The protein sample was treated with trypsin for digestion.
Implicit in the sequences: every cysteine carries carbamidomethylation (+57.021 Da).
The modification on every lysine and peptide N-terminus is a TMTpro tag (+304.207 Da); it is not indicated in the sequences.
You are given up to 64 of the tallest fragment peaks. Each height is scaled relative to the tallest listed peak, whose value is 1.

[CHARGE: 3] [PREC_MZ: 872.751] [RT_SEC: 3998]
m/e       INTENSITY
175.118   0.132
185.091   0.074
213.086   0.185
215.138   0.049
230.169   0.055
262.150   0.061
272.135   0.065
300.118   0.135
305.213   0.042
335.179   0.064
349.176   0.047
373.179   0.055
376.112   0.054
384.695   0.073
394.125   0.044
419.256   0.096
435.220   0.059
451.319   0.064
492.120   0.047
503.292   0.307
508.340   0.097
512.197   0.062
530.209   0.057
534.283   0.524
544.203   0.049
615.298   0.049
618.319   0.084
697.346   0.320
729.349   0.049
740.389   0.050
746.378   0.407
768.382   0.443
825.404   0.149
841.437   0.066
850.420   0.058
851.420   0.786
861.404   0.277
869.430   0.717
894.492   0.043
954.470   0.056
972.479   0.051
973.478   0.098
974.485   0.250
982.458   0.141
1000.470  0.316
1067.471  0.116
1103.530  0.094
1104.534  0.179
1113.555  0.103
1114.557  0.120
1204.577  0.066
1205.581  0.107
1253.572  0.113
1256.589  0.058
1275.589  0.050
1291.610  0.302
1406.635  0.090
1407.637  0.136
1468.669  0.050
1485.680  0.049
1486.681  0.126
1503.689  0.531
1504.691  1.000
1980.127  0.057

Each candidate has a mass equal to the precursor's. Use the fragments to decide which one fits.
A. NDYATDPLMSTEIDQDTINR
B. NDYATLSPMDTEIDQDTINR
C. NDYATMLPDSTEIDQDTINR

C

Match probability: 99%
Peak identities:
- 175.12: y_1+ +R
- 503.29: y_4+ +TIN
- 618.32: y_5+ +D
- 746.38: y_6+ +Q
- 861.40: y_7+ +D
- 974.49: y_8+ +I
- 1103.53: y_9+ +E
- 1204.58: y_10+ +T
- 1291.61: y_11+ +S
- 1406.64: y_12+ +D
- 1503.69: y_13+ +P
- 419.26: b_1+ +N
- 534.28: b_2+ +D
- 697.35: b_3+ +Y
- 768.38: b_4+ +A
- 869.43: b_5+ +T
- 1000.47: b_6+ +M
- 1113.56: b_7+ +L
- 272.14: y_2-NH3+
- 729.35: y_6-NH3+
- 1485.68: y_13-H2O+
- 851.42: b_5-H2O+
- 982.46: b_6-H2O+
- 740.39: a_4+
- 841.44: a_5+
- 972.48: a_6+
- 185.09: int. PD-CO
- 213.09: int. PD
- 215.14: int. TI
- 300.12: int. PDS
- 530.21: int. PDSTE
- 305.21: cleaved tag
- 1114.56: b_7+ 13C
- 1407.64: y_12+ 13C